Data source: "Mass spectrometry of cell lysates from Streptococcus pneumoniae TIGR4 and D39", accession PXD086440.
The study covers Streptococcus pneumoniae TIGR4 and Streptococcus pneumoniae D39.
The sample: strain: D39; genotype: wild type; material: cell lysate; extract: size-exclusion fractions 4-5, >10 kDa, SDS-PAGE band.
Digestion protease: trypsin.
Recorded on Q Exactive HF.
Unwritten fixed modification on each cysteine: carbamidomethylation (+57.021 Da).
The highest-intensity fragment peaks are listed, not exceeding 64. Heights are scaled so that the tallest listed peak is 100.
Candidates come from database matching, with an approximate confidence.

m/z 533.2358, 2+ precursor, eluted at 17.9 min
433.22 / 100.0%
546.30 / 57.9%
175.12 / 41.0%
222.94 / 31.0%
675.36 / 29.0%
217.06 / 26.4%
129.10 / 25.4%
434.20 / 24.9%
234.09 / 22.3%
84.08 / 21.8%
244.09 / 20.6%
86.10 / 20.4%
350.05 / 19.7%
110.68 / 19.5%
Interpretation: M[Oxidation]NEELGSNR
Chance of being right: 90%
Modifications: oxidation on M1
Matched intensity: 53%
Backbone bonds with an ion: 3 of 8
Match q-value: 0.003
Species: Streptococcus pneumoniae
Measured neutral mass: 1064.457 Da
Residues the ladder does not order: M1-E4, G6-N8
Fragment assignments:
86.10: imm L/I
175.12: y1
234.09: a2
433.22: y4
546.30: y5